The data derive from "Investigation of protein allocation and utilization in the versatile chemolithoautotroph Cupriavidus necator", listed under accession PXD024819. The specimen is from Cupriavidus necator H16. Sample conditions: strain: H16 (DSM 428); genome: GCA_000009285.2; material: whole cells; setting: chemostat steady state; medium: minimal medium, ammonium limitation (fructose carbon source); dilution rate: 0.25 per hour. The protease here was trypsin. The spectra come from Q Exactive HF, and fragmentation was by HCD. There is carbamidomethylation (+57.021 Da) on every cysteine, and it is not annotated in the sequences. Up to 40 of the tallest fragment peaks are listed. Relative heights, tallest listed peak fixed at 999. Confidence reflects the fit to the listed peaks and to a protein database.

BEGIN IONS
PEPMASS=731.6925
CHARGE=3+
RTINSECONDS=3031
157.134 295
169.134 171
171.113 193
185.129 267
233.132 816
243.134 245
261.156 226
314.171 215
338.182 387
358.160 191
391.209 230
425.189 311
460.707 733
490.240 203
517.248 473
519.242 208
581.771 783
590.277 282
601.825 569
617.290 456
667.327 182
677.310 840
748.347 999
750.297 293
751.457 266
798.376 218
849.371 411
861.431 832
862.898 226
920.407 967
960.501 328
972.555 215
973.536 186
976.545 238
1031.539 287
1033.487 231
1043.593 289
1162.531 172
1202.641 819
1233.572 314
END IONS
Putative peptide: RCNTSMVALEAVLASADQEK
Assignment confidence: 99%
Next best: -
Mods: only the fixed ones | Mass error: -0.4 ppm | Explained intensity: 65% | Cleavages seen: 11 of 19 | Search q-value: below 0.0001 | Protein's organism: Cupriavidus necator | Order taken from the database: R1-M6, D17-K20
Labelled peaks:
157.134,int. AL-CO
171.113,int. VA
185.129,int. AL
243.134,int. LE
314.171,int. ALE
425.189,b7²⁺
460.707,b8²⁺
517.248,b9²⁺
519.242,y4
581.771,b10²⁺
590.277,y5
617.290,b11²⁺
677.310,y6
748.347,y7
750.297,b6
849.371,b7
861.431,y8
920.407,b8
960.501,y9
1031.539,y10
1033.487,b9
1162.531,b10
1233.572,b11